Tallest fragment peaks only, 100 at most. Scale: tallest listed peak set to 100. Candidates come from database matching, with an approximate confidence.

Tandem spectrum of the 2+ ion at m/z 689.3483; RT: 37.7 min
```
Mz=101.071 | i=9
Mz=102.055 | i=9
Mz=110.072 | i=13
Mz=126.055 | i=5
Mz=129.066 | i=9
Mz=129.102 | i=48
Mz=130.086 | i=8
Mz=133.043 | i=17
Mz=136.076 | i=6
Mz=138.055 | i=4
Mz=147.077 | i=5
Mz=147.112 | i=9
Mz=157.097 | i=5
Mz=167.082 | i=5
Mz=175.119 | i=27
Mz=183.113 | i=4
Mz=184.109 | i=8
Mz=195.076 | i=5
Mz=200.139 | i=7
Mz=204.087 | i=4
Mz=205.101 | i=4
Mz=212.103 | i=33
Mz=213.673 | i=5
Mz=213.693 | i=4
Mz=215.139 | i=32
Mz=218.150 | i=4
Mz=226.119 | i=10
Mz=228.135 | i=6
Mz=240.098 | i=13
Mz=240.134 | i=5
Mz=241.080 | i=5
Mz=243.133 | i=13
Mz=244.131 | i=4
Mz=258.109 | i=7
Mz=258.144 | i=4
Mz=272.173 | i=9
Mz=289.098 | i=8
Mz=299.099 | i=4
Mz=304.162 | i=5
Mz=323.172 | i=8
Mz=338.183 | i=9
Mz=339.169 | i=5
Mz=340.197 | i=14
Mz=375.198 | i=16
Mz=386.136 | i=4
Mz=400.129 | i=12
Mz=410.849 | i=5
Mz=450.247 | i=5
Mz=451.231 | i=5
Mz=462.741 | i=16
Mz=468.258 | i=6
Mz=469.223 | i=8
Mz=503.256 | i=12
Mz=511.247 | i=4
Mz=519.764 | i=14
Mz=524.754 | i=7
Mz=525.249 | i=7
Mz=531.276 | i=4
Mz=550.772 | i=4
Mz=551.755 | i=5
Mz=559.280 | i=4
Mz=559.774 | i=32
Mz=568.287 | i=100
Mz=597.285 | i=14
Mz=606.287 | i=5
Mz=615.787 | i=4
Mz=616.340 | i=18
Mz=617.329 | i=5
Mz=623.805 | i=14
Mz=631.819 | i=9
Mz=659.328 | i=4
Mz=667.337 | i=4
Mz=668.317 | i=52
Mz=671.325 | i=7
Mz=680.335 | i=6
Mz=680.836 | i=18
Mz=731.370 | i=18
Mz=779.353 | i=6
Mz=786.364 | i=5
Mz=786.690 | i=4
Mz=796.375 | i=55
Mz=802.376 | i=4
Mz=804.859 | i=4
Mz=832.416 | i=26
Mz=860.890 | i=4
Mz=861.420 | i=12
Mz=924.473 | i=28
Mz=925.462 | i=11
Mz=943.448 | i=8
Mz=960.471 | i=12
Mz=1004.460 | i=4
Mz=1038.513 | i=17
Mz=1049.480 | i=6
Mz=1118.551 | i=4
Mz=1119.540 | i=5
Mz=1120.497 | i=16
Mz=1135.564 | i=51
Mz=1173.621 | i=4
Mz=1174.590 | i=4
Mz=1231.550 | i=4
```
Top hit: LEPNKQAQMYR - 99%
Theoretical neutral mass: 1376.6871 Da | Matched intensity: 52% | Cleavages seen: 9 of 10 | Neutral mass: 1376.682 Da | Order taken from the database: L1-E2
What each peak is:
175.119,y_1
338.183,y_2
469.223,y_3
597.285,y_4
668.317,y_5
796.375,y_6
924.473,y_7
462.741,y_7++
1038.513,y_8
519.764,y_8++
1135.564,y_9
568.287,y_9++
243.133,b_2
779.353,y_6-NH3
511.247,y_8-NH3++
1118.551,y_9-NH3
559.774,y_9-NH3++
623.805,y_10-H2O++
215.139,a_2
680.836,prec-NH3++
184.109,int PN-CO
212.103,int PN
340.197,int PNK
468.258,int PNKQ
101.071,immonium Q
102.055,immonium E
136.076,immonium Y

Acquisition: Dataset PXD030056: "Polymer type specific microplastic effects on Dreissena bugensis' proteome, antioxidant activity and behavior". Organism: Dreissena rostriformis bugensis. Proteins were proteolysed with trypsin. Recorded on Q Exactive HF-X.